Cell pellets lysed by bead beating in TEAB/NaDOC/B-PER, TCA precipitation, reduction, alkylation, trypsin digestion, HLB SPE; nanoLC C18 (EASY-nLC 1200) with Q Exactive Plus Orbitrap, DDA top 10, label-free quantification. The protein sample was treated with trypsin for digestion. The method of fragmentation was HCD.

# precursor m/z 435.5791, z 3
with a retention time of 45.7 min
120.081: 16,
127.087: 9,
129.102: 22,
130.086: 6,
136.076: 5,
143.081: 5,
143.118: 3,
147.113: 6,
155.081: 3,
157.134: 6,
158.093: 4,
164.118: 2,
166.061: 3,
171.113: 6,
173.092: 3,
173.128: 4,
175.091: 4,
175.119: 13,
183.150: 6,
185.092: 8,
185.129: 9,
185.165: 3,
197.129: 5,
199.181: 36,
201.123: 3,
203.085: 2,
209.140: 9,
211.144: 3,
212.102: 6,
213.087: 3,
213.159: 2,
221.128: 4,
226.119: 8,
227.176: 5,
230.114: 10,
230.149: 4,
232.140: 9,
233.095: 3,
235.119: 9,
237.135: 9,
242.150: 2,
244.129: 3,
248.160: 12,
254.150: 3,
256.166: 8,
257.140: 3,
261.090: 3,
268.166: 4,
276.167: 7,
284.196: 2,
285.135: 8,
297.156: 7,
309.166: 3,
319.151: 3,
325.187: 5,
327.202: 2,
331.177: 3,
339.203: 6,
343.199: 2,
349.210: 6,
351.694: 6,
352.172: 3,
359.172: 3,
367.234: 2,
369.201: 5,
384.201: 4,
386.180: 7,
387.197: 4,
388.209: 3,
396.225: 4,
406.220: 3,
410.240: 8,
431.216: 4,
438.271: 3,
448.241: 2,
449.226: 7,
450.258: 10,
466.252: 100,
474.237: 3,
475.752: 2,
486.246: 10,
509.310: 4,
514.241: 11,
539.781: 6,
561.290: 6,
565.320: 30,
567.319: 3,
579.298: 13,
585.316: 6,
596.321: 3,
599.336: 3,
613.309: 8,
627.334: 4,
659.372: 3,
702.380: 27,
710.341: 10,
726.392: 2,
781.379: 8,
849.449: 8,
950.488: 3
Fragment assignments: 175.119 (y1 +R); 232.140 (y2 +G); 369.201 (y3 +H); 466.252 (y4 +P); 565.320 (y5 +V); 702.380 (y6 +H); 351.694 (y6²⁺); 849.449 (y7 +F); 950.488 (y8 +T); 475.752 (y8²⁺); 539.781 (y10²⁺ +GA); 596.321 (y11²⁺ +L); 227.176 (b2 +IL); 284.196 (b3 +G); 158.093 (y1-NH3); 352.172 (y3-NH3); 448.241 (y4-H2O); 449.226 (y4-NH3); 438.271 (b5-H2O); 199.181 (a2); 143.118 (internal LG-CO); 155.081 (internal AT-H2O); 171.113 (internal LG); 173.092 (internal AT); 197.129 (internal VP); 209.140 (internal HV-CO); 212.102 (internal GAT-H2O); 230.114 (internal GAT); 235.119 (internal PH); 237.135 (internal HV); 242.150 (internal LGA); 257.140 (internal FH-CO); 285.135 (internal FH); 343.199 (internal LGAT); 384.201 (internal FHV); 386.180 (internal TFH); 120.081 (imm(F))
Proposed peptides:
  ILGATFHVPHGR (0.99)
Modifications: none
Molecular formula: C60H93N19O14
Theoretical neutral mass: 1303.7149 Da
Precursor mass error: +0.4 ppm
Matched intensity: 53%
Cleavages seen: 11 of 11
Termini: one end was not made by the enzyme